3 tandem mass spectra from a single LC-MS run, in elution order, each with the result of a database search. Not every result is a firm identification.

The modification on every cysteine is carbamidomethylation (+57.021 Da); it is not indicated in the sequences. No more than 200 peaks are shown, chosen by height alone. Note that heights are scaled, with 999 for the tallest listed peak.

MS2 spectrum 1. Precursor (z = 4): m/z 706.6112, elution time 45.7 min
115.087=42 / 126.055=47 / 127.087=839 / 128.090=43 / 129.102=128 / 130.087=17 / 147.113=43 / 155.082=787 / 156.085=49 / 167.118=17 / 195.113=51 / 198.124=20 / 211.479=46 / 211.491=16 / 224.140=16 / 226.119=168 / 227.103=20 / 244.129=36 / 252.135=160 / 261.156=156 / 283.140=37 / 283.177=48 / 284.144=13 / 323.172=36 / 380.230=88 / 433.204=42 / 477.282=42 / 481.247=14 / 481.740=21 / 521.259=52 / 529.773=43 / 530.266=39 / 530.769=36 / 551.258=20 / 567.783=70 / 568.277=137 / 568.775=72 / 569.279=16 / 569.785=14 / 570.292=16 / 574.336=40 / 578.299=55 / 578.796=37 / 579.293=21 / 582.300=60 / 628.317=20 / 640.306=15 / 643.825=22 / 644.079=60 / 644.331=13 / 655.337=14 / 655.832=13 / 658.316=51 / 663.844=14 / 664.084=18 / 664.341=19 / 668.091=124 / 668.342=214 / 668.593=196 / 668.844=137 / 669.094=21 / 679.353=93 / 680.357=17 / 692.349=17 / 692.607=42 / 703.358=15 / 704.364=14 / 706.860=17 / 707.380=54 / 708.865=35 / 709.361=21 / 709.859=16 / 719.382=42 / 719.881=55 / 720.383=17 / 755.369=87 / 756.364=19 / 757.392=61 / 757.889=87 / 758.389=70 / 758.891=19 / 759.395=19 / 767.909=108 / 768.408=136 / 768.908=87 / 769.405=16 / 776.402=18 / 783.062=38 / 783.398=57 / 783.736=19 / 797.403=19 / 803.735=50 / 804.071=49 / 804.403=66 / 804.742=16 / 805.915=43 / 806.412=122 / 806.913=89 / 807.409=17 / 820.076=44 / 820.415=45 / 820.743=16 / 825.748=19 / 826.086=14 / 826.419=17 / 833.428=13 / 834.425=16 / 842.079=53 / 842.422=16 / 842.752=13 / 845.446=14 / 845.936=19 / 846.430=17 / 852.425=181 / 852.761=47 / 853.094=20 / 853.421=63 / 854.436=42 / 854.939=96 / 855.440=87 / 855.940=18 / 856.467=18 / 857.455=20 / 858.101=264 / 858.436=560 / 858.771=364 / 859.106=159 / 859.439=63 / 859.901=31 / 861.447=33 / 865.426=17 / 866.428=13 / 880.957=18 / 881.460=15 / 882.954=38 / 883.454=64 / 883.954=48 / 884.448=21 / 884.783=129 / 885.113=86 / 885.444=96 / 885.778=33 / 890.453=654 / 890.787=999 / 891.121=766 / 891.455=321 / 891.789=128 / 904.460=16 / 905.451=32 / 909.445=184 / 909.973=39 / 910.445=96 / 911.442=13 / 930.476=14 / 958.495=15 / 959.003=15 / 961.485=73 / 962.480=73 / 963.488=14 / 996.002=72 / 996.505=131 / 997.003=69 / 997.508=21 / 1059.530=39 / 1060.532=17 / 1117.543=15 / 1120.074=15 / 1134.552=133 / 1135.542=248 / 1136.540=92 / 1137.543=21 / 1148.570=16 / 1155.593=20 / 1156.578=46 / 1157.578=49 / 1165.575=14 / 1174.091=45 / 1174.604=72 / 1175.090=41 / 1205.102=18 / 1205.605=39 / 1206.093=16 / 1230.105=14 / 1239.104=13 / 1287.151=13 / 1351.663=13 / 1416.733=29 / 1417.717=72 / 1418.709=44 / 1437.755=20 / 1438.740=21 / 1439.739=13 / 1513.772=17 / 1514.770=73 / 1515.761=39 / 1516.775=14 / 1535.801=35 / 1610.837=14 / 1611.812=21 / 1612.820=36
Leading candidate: GPPPQGGNKPQ(+0.98)GPPPPGKPQGPPPQGDNK - moderate / GPPPQGGN(+0.98)KPQGPPPPGKPQGPPPQGDNK - very weak / GPPPQGGNKPQGPPPPGKPQ(+0.98)GPPPQGDNK - very weak
Source protein: Basic salivary proline-rich protein 2 (PRB2, P02812)
Labelled peaks, taking the likeliest candidate: 147.11 -> y1, 261.16 -> y2, 433.20 -> y4, 658.32 -> y6, 755.37 -> y7, 852.43 -> y8, 909.45 -> y9, 1134.55 -> y11, 567.78 -> y11++, 1416.73 -> y14, 708.87 -> y14++, 1513.77 -> y15, 757.39 -> y15++, 1610.84 -> y16, 805.92 -> y16++, 854.44 -> y17++, 882.95 -> y18++, 996.00 -> y20++, 664.34 -> y20+++, 1174.09 -> y24++, 783.06 -> y24+++, 825.75 -> y25+++, 858.10 -> y26+++, 643.83 -> y26++++, 890.45 -> y27+++, 668.09 -> y27++++, 155.08 -> b2, 252.14 -> b3, 833.43 -> b9, 930.48 -> b10, 1059.53 -> b11, 530.27 -> b11++, 845.45 -> b18++, 129.10 -> y1-H2O, 130.09 -> y1-NH3, 244.13 -> y2-NH3, 640.31 -> y6-H2O, 797.40 -> y16-NH3++, 845.94 -> y17-NH3++, 1165.58 -> y24-NH3++, 521.26 -> b11-H2O++, 127.09 -> a2, 224.14 -> a3, 167.12 -> internal PP-CO, 195.11 -> internal PP, 198.12 -> internal PQ-CO, 226.12 -> internal PQ, 227.10 -> internal PQ(+0.98), 283.14 -> internal PQG, 283.18 -> internal PGK, 323.17 -> internal PPQ, 380.23 -> internal PPGK, 477.28 -> internal PPPGK, 551.26 -> internal PPQGGN, 574.34 -> internal PPPPGK, 582.30 -> internal PQGGNK, 128.09 -> a2 isotope, 156.09 -> b2 isotope, 284.14 -> internal PQG isotope, 530.77 -> b11++ isotope, 644.08 -> y26++++ isotope, 644.33 -> y26++++ 2nd isotope, 668.34 -> y27++++ isotope, 668.59 -> y27++++ 2nd isotope, 668.84 -> y27++++ 3rd isotope, 709.36 -> y14++ isotope, 709.86 -> y14++ 2nd isotope, 757.89 -> y15++ isotope, 758.39 -> y15++ 2nd isotope, 758.89 -> y15++ 3rd isotope, 783.40 -> y24+++ isotope, 783.74 -> y24+++ 2nd isotope, 826.09 -> y25+++ isotope, 826.42 -> y25+++ 2nd isotope, 853.42 -> y8 isotope, 858.44 -> y26+++ isotope, 858.77 -> y26+++ 2nd isotope, 859.11 -> y26+++ 3rd isotope, 883.45 -> y18++ isotope, 883.95 -> y18++ 2nd isotope, 884.45 -> y18++ 3rd isotope, 890.79 -> y27+++ isotope, 891.12 -> y27+++ 2nd isotope, 891.46 -> y27+++ 3rd isotope, 910.45 -> y9 isotope, 911.44 -> y9 2nd isotope, 996.51 -> y20++ isotope, 997.00 -> y20++ 2nd isotope, 997.51 -> y20++ 3rd isotope, 1060.53 -> b11 isotope

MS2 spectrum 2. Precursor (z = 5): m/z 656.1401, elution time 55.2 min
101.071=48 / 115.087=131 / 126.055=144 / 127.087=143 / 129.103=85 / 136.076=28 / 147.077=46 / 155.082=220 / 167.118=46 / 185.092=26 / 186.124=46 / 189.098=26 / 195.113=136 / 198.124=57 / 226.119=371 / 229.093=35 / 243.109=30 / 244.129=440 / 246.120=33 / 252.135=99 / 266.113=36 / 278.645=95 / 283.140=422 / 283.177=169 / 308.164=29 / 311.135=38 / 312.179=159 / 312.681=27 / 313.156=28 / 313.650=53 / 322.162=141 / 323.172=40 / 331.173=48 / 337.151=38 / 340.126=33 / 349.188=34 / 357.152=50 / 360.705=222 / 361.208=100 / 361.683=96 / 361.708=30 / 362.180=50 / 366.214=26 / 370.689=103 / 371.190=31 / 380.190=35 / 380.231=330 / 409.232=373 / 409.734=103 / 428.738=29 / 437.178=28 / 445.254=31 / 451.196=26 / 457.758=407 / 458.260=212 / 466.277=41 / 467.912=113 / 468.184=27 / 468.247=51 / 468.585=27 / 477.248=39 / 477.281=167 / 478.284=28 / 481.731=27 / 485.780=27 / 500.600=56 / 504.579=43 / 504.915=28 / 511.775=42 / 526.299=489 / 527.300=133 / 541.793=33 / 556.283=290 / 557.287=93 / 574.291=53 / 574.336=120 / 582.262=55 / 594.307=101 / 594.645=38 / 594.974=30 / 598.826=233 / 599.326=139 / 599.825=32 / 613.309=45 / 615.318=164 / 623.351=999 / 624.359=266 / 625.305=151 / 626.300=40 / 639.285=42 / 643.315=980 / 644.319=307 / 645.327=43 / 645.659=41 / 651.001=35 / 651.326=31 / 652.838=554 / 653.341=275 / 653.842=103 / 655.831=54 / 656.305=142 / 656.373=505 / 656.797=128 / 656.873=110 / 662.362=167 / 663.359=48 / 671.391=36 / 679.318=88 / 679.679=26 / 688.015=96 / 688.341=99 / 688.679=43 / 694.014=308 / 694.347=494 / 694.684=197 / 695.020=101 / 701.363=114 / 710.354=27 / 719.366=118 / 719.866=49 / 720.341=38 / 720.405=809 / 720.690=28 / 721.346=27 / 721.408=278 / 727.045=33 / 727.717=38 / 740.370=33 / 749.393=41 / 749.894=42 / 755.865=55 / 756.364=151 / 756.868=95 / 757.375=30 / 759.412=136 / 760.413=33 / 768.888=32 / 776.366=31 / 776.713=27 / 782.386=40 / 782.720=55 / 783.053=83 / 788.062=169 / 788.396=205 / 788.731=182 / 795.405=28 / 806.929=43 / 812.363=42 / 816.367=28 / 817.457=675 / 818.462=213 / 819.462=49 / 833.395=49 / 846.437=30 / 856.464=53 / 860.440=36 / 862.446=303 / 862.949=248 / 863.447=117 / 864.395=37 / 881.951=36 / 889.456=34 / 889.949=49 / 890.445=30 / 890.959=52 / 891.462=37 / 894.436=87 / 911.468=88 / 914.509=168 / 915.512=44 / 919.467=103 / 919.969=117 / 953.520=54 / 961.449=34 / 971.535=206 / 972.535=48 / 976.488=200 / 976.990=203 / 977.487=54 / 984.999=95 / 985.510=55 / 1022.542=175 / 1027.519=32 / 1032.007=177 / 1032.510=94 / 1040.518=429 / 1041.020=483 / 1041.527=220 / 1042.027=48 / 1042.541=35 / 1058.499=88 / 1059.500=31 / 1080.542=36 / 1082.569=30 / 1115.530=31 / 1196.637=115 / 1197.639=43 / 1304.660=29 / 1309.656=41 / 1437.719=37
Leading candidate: SRSPQSPPGKPQGPPPQGGNQPQGPPPPPGKPQ with an M+1 precursor - strong
Modified residues: none
Formula: C143H223N45O44
Bonds covered: 22 of 32
Source protein: Basic salivary proline-rich protein 1 (PRB1, P04280)
Labelled peaks: 147.08 -> y1, 244.13 -> y2, 526.30 -> y5, 623.35 -> y6, 312.18 -> y6++, 720.41 -> y7, 360.71 -> y7++, 817.46 -> y8, 409.23 -> y8++, 914.51 -> y9, 457.76 -> y9++, 971.54 -> y10, 1196.64 -> y12, 598.83 -> y12++, 889.46 -> y18++, 331.17 -> b3, 556.28 -> b5, 278.65 -> b5++, 643.32 -> b6, 322.16 -> b6++, 740.37 -> b7, 370.69 -> b7++, 894.44 -> b9, 1022.54 -> b10, 511.78 -> b10++, 1304.66 -> b13, 652.84 -> b13++, 701.36 -> b14++, 467.91 -> b14+++, 749.89 -> b15++, 862.45 -> b17++, 890.96 -> b18++, 594.31 -> b18+++, 919.47 -> b19++, 613.31 -> b19+++, 976.49 -> b20++, 651.33 -> b20+++, 1040.52 -> b21++, 694.01 -> b21+++, 788.06 -> b24+++, 226.12 -> y2-H2O, 1082.57 -> y11-NH3, 625.31 -> b6-H2O, 313.65 -> b6-NH3++, 361.68 -> b7-H2O++, 615.32 -> b12-H2O++, 881.95 -> b18-H2O++, 1032.01 -> b21-NH3++, 1080.54 -> b22-NH3++, 127.09 -> internal PG-CO, 155.08 -> internal PG, 167.12 -> internal PP-CO, 185.09 -> internal SP, 186.12 -> internal GK, 195.11 -> internal PP, 229.09 -> internal GGN, 243.11 -> internal NQ, 252.14 -> internal PPG, 283.14 -> internal PQG, 283.18 -> internal PGK, 323.17 -> internal PPQ, 349.19 -> internal GPPP, 357.15 -> internal QGGN, 380.19 -> internal PQGP, 380.23 -> internal PPGK, 477.25 -> internal PQGPP, 477.28 -> internal PPGKP, 574.34 -> internal PPPPGK, 582.26 -> internal PQGGNQ, 101.07 -> immonium Q, 312.68 -> y6++ isotope, 361.21 -> y7++ isotope, 361.71 -> y7++ 2nd isotope, 371.19 -> b7++ isotope, 409.73 -> y8++ isotope, 458.26 -> y9++ isotope, 468.25 -> b14+++ isotope, 468.59 -> b14+++ 2nd isotope, 478.28 -> internal PPGKP isotope, 527.30 -> y5 isotope, 557.29 -> b5 isotope, 594.65 -> b18+++ isotope, 594.97 -> b18+++ 2nd isotope, 599.33 -> y12++ isotope, 599.83 -> y12++ 2nd isotope, 624.36 -> y6 isotope, 644.32 -> b6 isotope, 645.33 -> b6 2nd isotope, 653.34 -> b13++ isotope, 653.84 -> b13++ 2nd isotope, 694.35 -> b21+++ isotope, 694.68 -> b21+++ 2nd isotope, 695.02 -> b21+++ 3rd isotope, 721.41 -> y7 isotope, 788.40 -> b24+++ isotope, 788.73 -> b24+++ 2nd isotope, 818.46 -> y8 isotope, 819.46 -> y8 2nd isotope, 862.95 -> b17++ isotope, 863.45 -> b17++ 2nd isotope, 891.46 -> b18++ isotope, 915.51 -> y9 isotope, 919.97 -> b19++ isotope, 972.54 -> y10 isotope, 976.99 -> b20++ isotope, 977.49 -> b20++ 2nd isotope, 1032.51 -> b21-NH3++ isotope, 1041.02 -> b21++ isotope, 1041.53 -> b21++ 2nd isotope, 1042.03 -> b21++ 3rd isotope, 1197.64 -> y12 isotope

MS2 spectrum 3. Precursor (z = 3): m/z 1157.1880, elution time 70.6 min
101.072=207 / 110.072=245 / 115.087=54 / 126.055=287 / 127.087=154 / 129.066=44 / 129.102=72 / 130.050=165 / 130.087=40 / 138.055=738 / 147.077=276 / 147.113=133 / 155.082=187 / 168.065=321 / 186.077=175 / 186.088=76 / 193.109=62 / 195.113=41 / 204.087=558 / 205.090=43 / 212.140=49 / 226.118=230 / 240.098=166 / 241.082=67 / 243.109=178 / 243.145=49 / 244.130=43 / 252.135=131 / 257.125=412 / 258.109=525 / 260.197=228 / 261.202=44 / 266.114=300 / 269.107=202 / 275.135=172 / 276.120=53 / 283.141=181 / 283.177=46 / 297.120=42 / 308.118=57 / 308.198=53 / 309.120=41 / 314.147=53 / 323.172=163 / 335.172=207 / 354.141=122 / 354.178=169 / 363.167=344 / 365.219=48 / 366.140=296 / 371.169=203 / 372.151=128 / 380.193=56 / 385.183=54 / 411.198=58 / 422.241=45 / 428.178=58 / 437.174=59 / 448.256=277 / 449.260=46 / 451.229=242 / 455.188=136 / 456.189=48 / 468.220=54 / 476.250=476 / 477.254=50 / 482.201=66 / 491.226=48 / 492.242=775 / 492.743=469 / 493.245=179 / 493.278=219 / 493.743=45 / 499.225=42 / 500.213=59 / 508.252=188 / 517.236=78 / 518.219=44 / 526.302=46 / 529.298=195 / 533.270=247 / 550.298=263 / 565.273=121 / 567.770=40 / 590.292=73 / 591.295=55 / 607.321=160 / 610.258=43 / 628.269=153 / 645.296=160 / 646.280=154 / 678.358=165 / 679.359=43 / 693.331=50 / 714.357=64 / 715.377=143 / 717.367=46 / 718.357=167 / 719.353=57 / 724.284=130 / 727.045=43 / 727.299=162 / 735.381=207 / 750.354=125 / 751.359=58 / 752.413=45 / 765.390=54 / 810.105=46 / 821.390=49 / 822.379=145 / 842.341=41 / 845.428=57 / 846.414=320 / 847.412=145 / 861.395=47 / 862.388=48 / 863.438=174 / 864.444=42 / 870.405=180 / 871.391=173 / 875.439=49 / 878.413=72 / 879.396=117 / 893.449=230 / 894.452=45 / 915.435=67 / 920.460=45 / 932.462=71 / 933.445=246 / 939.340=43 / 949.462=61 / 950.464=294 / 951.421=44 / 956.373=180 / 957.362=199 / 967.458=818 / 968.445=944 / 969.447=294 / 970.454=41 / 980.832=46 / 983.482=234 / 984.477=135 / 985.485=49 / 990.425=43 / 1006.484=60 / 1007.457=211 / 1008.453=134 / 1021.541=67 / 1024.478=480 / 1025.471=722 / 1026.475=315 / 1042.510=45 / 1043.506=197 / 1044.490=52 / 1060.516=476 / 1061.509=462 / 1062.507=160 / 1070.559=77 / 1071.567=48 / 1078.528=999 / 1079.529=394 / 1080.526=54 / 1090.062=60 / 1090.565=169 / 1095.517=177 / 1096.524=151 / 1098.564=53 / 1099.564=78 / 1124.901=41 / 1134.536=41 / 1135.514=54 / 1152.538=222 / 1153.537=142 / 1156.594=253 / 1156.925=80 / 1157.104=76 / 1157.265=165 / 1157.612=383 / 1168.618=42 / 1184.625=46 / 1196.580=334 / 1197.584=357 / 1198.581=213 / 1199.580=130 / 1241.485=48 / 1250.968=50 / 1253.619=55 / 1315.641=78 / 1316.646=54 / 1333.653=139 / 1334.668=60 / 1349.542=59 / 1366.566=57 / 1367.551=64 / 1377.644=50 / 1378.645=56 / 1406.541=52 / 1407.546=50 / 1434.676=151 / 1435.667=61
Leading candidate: QGPPLGGQQSQPSAGDGNQDDGPQQGPPQQGGQQQ with an M+1 precursor - strong
Modified residues: none
Formula: C139H214N48O57
Bonds covered: 21 of 34
Labelled peaks: 147.08 -> y1, 275.14 -> y2, 517.24 -> y5, 645.30 -> y6, 870.41 -> y8, 967.46 -> y9, 1024.48 -> y10, 1152.54 -> y11, 1377.64 -> y13, 1434.68 -> y14, 186.09 -> b2, 283.14 -> b3, 380.19 -> b4, 493.28 -> b5, 550.30 -> b6, 607.32 -> b7, 735.38 -> b8, 863.44 -> b9, 950.46 -> b10, 1078.53 -> b11, 1333.65 -> b14, 129.07 -> y1-H2O, 130.05 -> y1-NH3, 257.13 -> y2-H2O, 258.11 -> y2-NH3, 385.18 -> y3-H2O, 500.21 -> y5-NH3, 628.27 -> y6-NH3, 1007.46 -> y10-NH3, 1135.51 -> y11-NH3, 266.11 -> b3-NH3, 363.17 -> b4-NH3, 476.25 -> b5-NH3, 533.27 -> b6-NH3, 590.29 -> b7-NH3, 717.37 -> b8-H2O, 718.36 -> b8-NH3, 845.43 -> b9-H2O, 846.41 -> b9-NH3, 932.46 -> b10-H2O, 933.45 -> b10-NH3, 1060.52 -> b11-H2O, 1315.64 -> b14-H2O, 101.07 -> a1, 127.09 -> internal GP-CO, 155.08 -> internal GP, 195.11 -> internal PP, 226.12 -> internal QP, 243.11 -> internal NQ, 252.14 -> internal GPP, 308.20 -> internal PPL, 314.15 -> internal GQQ, 323.17 -> internal PPQ, 354.18 -> internal PQQ, 365.22 -> internal GPPL, 371.17 -> internal GGQQ, 411.20 -> internal GPQQ, 422.24 -> internal PPLGG, 428.18 -> internal PSAGD, 451.23 -> internal PPQQ, 468.22 -> internal PQQGG, 508.25 -> internal PQQGP, 565.27 -> internal PPQQGG, 477.25 -> b5-NH3 isotope, 591.30 -> b7-NH3 isotope, 847.41 -> b9-NH3 isotope, 864.44 -> b9 isotope, 1008.45 -> y10-NH3 isotope, 1079.53 -> b11 isotope, 1080.53 -> b11 2nd isotope, 1153.54 -> y11 isotope, 1316.65 -> b14-H2O isotope, 1378.65 -> y13 isotope, 1435.67 -> y14 isotope

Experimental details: Origin (species): Homo sapiens. The sample: material: stimulated saliva; extract: LysC and trypsin digest; method: nano-LC C18 reversed phase, Q Exactive HF, top12 DDA HCD. Ions fragmented via HCD.